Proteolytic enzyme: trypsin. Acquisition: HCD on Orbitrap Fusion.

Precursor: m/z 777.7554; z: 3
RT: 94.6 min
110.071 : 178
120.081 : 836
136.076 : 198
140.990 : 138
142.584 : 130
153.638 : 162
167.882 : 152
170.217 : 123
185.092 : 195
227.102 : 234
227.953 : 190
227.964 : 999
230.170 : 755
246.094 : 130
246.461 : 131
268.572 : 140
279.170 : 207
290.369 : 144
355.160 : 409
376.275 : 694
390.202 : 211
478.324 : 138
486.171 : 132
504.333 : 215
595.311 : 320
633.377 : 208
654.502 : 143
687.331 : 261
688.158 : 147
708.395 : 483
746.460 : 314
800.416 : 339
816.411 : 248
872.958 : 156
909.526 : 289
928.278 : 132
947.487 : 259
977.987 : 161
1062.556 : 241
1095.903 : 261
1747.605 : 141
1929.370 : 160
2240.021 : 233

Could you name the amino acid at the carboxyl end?
K = lysine.

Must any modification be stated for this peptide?
Yes, the peptide bears a TMT 6/10/11-plex tag on the N-terminus and a TMT 6/10/11-plex tag on K15.

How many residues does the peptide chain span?
It contains 15 residues.

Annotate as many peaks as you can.
120.081 imm. F
136.076 imm. Y
230.170 whole tag
355.160 internal PEQ
376.275 y1+
504.333 y2+
595.311 b3+
633.377 y3+
708.395 b4+
746.460 y4+
909.526 y5+
1062.556 b7+

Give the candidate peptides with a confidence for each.
[TMT6plex]-FMSIPEQFNVYLEQK[TMT6plex] (99%)